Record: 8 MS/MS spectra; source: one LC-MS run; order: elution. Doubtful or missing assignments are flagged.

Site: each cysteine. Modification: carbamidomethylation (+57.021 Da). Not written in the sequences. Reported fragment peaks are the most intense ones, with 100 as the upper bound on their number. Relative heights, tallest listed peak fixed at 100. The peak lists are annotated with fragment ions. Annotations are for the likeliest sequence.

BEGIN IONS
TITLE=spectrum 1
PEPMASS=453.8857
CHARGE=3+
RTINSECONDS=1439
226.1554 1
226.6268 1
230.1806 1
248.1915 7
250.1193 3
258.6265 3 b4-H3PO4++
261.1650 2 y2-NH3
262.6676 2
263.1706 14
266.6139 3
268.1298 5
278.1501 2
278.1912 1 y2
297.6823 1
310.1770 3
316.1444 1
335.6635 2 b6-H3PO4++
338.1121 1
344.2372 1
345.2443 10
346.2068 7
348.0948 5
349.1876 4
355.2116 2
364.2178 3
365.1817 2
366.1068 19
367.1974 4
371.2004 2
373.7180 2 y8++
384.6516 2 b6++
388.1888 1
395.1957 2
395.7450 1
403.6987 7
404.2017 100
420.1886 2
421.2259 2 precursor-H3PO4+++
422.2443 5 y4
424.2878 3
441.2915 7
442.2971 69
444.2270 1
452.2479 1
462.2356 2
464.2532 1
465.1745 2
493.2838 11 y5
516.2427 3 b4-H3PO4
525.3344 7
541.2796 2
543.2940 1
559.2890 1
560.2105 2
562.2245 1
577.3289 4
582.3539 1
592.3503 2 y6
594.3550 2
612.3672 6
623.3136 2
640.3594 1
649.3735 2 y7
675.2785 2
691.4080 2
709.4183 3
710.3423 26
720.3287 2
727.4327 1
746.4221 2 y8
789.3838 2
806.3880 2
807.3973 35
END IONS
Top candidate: HR(+6)M(ox)S(ph)PGVAGSPR(+6) (confidence 90%)
Modified residues: a heavy SILAC label on R2, oxidation on M3, phosphorylation on S4 and a heavy SILAC label on R12
Share of listed intensity explained: 9%
Residues whose order the peaks leave open: H1-S4, G9-S10, P11-R12

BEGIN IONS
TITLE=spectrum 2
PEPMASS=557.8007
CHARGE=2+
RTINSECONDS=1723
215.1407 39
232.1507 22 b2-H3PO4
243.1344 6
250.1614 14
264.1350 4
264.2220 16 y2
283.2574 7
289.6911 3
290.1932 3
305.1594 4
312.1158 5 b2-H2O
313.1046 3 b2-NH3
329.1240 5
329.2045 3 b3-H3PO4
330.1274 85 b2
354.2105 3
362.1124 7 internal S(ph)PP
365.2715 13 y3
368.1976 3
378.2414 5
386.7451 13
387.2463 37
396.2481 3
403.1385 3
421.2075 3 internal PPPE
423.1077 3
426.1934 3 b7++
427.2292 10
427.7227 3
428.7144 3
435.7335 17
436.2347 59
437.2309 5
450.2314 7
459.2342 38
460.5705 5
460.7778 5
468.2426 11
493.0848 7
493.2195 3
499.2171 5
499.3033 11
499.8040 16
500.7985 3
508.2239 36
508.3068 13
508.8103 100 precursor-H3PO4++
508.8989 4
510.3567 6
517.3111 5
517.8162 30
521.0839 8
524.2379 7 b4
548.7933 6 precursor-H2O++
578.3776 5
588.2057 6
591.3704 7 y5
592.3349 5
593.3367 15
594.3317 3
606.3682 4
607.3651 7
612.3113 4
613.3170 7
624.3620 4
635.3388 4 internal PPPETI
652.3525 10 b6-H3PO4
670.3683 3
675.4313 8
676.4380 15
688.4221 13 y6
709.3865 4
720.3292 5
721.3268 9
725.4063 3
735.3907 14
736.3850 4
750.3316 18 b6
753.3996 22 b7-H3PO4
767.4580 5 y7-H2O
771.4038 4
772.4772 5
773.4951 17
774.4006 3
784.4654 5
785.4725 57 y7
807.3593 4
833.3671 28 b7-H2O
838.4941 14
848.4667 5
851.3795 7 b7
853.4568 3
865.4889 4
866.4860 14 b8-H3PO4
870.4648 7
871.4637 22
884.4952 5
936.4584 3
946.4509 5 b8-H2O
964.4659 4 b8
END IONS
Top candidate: R(+6)S(ph)PPPETIK(+4) (confidence 99%)
Modified residues: a heavy SILAC label on R1, phosphorylation on S2 and a SILAC label on K9
Share of listed intensity explained: 40%
Residues whose order the peaks leave open: R1-S2, P5-E6

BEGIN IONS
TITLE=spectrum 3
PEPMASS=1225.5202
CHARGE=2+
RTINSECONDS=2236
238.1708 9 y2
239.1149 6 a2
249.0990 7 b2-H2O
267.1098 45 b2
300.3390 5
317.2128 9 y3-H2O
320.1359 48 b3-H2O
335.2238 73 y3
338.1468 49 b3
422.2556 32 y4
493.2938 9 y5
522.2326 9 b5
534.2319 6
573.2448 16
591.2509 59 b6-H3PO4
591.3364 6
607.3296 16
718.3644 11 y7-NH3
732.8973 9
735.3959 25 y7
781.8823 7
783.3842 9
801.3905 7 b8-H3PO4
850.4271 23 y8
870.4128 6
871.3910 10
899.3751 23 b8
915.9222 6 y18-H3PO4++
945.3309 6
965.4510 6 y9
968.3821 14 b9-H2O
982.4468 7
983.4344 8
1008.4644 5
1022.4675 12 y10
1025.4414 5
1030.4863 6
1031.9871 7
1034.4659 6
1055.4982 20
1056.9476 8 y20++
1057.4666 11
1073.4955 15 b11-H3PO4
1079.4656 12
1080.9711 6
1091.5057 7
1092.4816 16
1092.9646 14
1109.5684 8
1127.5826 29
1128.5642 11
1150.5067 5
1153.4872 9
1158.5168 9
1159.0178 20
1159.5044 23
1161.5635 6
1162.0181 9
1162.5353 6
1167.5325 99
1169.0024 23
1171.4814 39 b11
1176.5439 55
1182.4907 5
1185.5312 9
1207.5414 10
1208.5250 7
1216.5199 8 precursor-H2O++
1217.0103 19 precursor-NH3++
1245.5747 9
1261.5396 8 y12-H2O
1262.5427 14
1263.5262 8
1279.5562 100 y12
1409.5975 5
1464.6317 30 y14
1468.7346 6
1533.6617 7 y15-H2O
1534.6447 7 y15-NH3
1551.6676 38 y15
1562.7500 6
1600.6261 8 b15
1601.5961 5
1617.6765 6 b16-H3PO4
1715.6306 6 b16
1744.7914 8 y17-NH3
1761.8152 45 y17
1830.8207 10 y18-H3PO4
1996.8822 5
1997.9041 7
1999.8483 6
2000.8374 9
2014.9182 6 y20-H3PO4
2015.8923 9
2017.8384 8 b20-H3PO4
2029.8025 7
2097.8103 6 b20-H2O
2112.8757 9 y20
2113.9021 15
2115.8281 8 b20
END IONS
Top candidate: HEAPSS(ph)PISGQPCGDDQNASPSK(+4) (confidence 99%)
Modified residues: phosphorylation on S6 and a SILAC label on K23
Share of listed intensity explained: 56%
Residues whose order the peaks leave open: H1-E2, P4-S5, P7-I8, G10-Q11, P12-C13, Q17-N18, S22-K23

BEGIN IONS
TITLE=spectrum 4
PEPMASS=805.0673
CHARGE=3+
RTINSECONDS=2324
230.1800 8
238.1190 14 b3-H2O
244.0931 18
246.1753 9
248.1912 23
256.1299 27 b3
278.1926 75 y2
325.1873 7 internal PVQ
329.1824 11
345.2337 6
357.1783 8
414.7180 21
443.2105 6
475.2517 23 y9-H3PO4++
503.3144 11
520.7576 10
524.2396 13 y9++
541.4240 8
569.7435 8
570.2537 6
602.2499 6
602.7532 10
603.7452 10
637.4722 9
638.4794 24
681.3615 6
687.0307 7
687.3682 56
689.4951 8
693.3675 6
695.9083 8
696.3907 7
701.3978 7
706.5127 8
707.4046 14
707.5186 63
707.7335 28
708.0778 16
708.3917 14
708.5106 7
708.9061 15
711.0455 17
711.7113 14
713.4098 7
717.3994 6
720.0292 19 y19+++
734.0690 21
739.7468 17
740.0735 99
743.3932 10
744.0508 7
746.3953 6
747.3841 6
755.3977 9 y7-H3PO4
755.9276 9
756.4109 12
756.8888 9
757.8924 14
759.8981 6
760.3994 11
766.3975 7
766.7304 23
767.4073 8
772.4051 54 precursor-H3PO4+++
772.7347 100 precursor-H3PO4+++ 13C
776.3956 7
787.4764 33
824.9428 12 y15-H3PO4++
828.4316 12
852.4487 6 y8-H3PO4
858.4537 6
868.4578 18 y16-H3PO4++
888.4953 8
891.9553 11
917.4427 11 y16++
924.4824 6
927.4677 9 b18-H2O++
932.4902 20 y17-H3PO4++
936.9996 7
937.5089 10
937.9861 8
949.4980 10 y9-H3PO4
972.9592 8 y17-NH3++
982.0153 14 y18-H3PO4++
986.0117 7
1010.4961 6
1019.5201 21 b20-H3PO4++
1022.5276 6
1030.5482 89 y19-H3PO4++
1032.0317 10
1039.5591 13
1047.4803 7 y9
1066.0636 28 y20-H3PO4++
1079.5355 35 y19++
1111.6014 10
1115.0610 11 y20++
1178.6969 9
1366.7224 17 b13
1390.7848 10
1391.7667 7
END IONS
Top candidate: SPAPVQSPR(+6)PQSQPPHSSPS(ph)PR(+6) (confidence 55%); or SPAPVQSPR(+6)PQSQPPHSS(ph)PSPR(+6) (confidence 20%); or SPAPVQSPR(+6)PQSQPPHS(ph)SPSPR(+6) (confidence 10%)
Same sequence; the site is what is uncertain.

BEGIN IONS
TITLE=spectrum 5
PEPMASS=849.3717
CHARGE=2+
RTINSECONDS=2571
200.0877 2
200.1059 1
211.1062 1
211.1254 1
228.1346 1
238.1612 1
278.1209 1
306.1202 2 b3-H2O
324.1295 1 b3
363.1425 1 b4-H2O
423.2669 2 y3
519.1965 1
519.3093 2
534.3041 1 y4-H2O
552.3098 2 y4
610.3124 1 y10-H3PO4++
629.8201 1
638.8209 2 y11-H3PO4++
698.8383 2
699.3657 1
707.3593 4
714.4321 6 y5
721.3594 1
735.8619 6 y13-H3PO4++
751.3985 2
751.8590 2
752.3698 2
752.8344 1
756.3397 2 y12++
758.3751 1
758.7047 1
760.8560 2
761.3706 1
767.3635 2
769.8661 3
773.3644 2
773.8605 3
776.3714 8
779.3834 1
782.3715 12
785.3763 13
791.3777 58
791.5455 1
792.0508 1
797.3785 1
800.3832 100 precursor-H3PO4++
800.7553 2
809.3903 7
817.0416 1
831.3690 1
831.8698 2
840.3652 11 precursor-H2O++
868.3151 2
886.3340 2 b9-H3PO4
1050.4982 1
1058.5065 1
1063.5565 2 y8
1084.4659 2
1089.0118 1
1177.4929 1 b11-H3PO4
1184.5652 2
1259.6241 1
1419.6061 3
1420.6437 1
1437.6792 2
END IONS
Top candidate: EGHGS(ph)SSFDR(+6)ELER(+6) (confidence 50%); or EGHGSS(ph)SFDR(+6)ELER(+6) (confidence 40%)
Same sequence; the site is what is uncertain.

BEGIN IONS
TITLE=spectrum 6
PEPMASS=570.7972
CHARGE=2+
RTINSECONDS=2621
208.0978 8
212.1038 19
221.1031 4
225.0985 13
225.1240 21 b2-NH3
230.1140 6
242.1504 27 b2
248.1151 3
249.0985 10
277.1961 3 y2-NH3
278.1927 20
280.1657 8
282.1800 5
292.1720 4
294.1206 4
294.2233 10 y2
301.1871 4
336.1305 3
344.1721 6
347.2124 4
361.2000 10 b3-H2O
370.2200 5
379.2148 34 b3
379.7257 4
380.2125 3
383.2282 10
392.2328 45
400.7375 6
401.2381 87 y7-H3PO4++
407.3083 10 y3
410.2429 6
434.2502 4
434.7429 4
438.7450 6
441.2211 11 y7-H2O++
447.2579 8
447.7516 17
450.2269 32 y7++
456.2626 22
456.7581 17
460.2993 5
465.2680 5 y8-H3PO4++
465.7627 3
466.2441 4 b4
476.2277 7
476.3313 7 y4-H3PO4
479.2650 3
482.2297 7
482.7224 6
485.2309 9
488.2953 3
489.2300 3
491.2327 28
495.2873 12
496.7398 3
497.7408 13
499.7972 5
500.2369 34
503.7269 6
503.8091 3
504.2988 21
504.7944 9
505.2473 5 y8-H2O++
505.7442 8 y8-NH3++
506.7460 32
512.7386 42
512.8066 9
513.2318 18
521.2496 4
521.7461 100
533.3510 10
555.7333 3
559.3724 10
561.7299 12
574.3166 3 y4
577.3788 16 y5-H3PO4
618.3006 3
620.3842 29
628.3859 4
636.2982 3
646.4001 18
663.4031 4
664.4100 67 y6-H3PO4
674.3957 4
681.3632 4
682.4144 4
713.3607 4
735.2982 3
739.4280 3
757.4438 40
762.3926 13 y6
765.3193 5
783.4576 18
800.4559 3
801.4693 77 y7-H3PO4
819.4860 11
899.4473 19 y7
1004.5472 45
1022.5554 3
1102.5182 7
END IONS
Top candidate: LQHSTS(ph)ILR(+6) (confidence 90%); or LQHST(ph)SILR(+6) (confidence 10%)
Same sequence; the site is what is uncertain.
Modified residues: phosphorylation on S6 and a heavy SILAC label on R9
Share of listed intensity explained: 34%
Residues whose order the peaks leave open: L1-Q2, L8-R9

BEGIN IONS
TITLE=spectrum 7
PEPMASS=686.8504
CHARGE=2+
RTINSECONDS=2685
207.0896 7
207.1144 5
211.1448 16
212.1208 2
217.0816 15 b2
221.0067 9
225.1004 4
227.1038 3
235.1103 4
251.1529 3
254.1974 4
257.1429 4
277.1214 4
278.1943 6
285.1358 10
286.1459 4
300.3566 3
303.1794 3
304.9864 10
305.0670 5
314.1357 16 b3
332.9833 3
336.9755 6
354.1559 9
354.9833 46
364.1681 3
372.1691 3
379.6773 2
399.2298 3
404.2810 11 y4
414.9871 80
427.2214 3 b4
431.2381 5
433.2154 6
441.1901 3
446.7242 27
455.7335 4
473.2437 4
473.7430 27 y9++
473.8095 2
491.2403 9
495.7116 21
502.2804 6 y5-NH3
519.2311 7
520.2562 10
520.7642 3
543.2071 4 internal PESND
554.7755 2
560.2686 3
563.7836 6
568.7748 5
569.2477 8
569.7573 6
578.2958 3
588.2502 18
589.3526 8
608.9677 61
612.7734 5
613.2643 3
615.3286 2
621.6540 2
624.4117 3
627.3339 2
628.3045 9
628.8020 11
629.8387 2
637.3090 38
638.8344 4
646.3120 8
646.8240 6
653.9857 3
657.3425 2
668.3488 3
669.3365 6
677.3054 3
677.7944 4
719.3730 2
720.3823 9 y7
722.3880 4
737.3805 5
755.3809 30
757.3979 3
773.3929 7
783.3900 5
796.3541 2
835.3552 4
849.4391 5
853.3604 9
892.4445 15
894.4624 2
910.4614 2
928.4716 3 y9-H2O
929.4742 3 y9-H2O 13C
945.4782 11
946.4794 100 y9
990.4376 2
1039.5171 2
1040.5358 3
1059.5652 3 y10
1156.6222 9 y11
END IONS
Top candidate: SEPIPESNDGPVK(+4) (confidence 99%)
Modified residues: a SILAC label on K13
Share of listed intensity explained: 23%
Residues whose order the peaks leave open: S1-E2, P5-E6, S7-D9, G10-K13

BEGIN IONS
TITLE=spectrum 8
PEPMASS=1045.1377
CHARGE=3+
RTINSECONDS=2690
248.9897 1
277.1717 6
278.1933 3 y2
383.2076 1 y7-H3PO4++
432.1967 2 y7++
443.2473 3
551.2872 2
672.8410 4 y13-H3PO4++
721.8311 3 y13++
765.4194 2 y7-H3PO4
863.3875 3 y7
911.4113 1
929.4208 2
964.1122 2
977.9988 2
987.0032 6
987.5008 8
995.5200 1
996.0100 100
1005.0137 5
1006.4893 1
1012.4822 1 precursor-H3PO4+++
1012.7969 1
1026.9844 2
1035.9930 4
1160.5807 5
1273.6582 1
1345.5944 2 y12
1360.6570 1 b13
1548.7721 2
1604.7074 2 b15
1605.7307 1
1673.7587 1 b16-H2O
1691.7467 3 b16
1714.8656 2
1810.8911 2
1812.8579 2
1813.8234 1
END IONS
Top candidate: EDPQAR(+6)PLEGSSSEDSPPEGQAPPSHS(ph)PR(+6) (confidence 45%); or EDPQAR(+6)PLEGSSSEDSPPEGQAPPS(ph)HSPR(+6) (confidence 10%)
Same sequence; the site is what is uncertain.

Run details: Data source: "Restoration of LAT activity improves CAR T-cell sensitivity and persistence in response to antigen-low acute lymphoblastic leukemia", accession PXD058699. Derived from Homo sapiens. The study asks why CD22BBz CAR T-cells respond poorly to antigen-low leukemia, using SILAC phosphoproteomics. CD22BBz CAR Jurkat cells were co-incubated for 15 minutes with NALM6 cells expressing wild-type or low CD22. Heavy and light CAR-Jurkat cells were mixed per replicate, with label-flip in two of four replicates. Recorded for this sample: strain: Jurkat (CD22BBz CAR clone) co-incubated with NALM6; material: cells; time: 15 min co-incubation; extract: phosphopeptides (TiO2 and Fe-NTA enrichment); fraction: high pH fraction 11. Proteins were proteolysed with trypsin. Note that the data were acquired on Q Exactive HF-X with HCD fragmentation.